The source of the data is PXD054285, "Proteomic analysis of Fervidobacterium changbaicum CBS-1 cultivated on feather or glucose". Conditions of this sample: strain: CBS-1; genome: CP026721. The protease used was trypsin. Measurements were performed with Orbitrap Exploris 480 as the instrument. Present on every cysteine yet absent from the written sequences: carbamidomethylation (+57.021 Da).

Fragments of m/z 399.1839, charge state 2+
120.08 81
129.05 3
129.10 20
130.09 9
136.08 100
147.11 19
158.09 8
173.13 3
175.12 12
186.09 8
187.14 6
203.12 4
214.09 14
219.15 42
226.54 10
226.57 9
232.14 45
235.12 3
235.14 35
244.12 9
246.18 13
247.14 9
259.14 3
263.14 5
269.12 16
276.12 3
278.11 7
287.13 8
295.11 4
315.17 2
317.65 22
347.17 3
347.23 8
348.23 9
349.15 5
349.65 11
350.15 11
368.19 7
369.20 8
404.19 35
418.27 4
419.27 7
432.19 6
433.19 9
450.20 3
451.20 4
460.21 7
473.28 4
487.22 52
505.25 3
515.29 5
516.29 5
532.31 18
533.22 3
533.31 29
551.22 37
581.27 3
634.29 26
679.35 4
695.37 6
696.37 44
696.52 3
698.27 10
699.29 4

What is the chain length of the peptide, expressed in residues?
It contains 7 residues.

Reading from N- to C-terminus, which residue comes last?
Arginine (R).

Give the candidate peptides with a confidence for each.
VFM(+15.99)GDGR (prob. 0.99)

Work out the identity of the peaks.
  175.12 y1
  232.14 y2
  347.17 y3
  404.19 y4
  551.22 y5
  276.12 y5²⁺
  349.65 y6²⁺
  247.14 b2
  451.20 b4
  158.09 y1-NH3
  487.22 y5-CH4SO
  244.12 y5-CH4SO²⁺
  634.29 y6-CH4SO
  317.65 y6-CH4SO²⁺
  433.19 b4-H2O
  219.15 a2
  120.08 imm. F

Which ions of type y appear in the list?
y1, y2, y3, y4, y5 and y6.

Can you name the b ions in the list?
b2 and b4.

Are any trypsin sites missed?
No.